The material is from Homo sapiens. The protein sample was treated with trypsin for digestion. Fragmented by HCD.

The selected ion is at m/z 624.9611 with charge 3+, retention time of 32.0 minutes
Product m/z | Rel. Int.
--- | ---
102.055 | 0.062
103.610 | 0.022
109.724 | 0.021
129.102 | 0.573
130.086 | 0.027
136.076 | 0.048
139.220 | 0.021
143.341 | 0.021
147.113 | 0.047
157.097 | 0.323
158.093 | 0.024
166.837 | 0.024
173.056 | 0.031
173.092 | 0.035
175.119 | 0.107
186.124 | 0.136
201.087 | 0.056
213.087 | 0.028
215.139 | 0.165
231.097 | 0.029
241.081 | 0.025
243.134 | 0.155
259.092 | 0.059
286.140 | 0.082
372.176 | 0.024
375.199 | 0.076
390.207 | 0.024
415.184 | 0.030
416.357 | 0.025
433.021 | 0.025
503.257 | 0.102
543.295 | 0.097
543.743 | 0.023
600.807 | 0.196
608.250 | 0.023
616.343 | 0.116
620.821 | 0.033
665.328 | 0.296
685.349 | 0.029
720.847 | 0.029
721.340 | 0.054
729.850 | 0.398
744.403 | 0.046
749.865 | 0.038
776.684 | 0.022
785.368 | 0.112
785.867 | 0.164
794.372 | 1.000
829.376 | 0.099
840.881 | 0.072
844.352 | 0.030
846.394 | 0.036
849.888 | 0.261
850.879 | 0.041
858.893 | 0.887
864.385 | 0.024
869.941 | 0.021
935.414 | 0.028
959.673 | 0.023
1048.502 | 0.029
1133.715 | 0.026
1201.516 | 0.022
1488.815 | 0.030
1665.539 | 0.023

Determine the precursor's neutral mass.
Subtract 1.00728 from the m/z and multiply the result by 3: 1871.861 Da.

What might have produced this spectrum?
  [Carbamyl]-LEEEEDRGQQLQAER	very high, 99%

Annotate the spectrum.
imm. E 102.055 | a1 129.102 | b1 157.097 | y1-NH3 158.093 | int. AE-CO 173.092 | y1 175.119 | int. AE 201.087 | int. EE-CO 231.097 | int. EE-H2O 241.081 | int. EE 259.092 | b2 286.140 | y3 375.199 | b3 415.184 | y4 503.257 | y9 2+ 543.295 | y10 2+ 600.807 | y5 616.343 | y11 2+ 665.328 | y12-H2O 2+ 720.847 | y12-NH3 2+ 721.340 | y12 2+ 729.850 | y6 744.403 | b13 2+ 785.368 | b13 2+ M+1 785.867 | y13 2+ 794.372 | b14-H2O 2+ 840.881 | b14 2+ 849.888 | y14 2+ 858.893

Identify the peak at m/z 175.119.
m/z 175.119 represents y1, namely the last residue (R), charge 1+.

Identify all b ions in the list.
b1, b2, b3, b13 and b14.

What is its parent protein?
Myosin-11 (MYH11, P35749), residues 931 to 945.

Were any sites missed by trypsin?
1: after R7.